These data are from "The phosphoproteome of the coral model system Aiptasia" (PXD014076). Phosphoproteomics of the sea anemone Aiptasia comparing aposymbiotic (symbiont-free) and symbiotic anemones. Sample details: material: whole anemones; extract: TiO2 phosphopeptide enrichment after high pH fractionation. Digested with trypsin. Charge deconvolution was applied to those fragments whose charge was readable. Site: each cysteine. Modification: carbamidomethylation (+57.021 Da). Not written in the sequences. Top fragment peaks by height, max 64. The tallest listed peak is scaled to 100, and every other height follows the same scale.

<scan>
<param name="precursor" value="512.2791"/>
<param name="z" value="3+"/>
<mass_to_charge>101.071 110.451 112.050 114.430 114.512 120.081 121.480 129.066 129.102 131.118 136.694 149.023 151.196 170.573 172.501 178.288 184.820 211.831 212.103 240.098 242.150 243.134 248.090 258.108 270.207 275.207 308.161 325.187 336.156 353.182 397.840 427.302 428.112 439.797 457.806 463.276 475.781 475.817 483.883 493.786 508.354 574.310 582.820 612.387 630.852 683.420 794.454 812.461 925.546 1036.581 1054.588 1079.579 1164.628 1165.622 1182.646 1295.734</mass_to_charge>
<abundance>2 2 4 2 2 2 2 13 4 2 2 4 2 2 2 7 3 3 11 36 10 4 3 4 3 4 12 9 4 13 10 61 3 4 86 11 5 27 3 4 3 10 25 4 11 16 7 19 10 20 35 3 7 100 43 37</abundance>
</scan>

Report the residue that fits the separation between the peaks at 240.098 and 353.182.
The residue mass of leucine or isoleucine (L/I) is 113.084, which matches the gap of 113.084.

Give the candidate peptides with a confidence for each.
[Gln->pyro-Glu]-QQIQELEATVHKK
Confidence in the match: 0.99
Lower-ranked matches: none

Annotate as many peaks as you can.
  275.207 y2
  612.387 y5
  683.420 y6
  812.461 y7
  925.546 y8
  463.276 y8++
  1054.588 y9
  1182.646 y10
  1295.734 y11
  240.098 b2
  353.182 b3
  129.102 y1-H2O
  794.454 y7-H2O
  1036.581 y9-H2O
  1164.628 y10-H2O
  1165.622 y10-NH3
  582.820 y10-H2O++
  336.156 b3-NH3
  212.103 a2
  325.187 a3
  242.150 internal-QI
  243.134 internal-EL
  258.108 internal-QE
  101.071 imm(Q)

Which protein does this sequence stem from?
Uncharacterized protein (A0A913XA20), residues 1072 to 1084.

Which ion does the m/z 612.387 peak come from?
Identity of m/z 612.387: y5 - the last 5 residues (TVHKK), charge 1+.

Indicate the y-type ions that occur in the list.
y2, y5, y6, y7, y8, y9, y10 and y11.